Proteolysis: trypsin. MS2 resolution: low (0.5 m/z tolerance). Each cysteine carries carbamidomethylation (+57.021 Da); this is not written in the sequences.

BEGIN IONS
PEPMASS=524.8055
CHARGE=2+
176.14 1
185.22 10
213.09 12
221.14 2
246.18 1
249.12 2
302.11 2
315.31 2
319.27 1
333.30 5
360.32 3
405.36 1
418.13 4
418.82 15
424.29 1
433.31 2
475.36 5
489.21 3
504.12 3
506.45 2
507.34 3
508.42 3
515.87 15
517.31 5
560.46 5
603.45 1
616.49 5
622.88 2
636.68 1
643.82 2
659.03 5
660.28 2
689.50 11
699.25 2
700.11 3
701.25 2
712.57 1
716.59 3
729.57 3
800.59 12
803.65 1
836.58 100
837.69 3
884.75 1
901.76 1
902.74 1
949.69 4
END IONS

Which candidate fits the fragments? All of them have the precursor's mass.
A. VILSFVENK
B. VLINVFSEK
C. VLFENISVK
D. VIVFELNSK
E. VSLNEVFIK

Answer C: VLFENISVK. Matched b and y ions per candidate: 10 for A, 6 for B, 15 for C, 7 for D and 4 for E.

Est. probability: 99%
Fragment matches: 185.22 (a2), 213.09 (b2), 315.31 (y3-18), 333.30 (y3), 360.32 (b3), 418.82 (y7^2+), 475.36 (y8^2+), 515.87 (p-18^2+), 560.46 (y5), 603.45 (b5), 689.50 (y6), 716.59 (b6), 836.58 (y7), 837.69 (y7 13C), 949.69 (y8)